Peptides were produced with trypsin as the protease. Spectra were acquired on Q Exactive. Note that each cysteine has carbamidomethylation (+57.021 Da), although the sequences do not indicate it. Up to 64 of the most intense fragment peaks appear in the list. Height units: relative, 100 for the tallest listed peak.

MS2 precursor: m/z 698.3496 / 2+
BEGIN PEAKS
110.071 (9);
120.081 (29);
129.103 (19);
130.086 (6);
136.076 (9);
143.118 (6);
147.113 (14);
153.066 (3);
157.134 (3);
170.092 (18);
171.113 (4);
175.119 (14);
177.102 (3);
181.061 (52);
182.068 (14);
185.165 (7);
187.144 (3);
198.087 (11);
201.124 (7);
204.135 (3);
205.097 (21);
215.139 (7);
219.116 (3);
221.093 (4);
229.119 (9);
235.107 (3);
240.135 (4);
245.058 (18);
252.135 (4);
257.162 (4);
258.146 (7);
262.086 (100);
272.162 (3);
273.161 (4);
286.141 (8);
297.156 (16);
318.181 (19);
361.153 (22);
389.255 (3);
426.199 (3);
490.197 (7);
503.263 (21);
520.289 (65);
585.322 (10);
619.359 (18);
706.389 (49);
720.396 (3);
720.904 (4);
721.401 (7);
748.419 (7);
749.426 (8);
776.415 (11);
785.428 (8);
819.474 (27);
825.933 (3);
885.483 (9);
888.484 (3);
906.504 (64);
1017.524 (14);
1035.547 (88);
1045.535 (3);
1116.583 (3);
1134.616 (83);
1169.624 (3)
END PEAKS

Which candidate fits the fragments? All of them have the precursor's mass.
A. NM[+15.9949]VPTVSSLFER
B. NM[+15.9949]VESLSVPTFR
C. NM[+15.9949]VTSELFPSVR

Option B: NM[+15.9949]VESLSVPTFR. b and y ion matches: 5 for A, 11 for B and 5 for C.

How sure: firm, 99%
Ions assigned:
b2+: 262.086
y9+: 1035.547
y10+: 1134.616
y4+: 520.289
y8+: 906.504
y6+: 706.389
immonium F: 120.081
y7+: 819.474
b3+: 361.153
y4-NH3+: 503.263
y5+: 619.359
b2-NH3+: 245.058
b3-CH4SO+: 297.156
y1+: 175.119
b2-CH4SO+: 198.087
VE internal: 229.119
SL internal: 201.124
b4+: 490.197
b4-CH4SO+: 426.199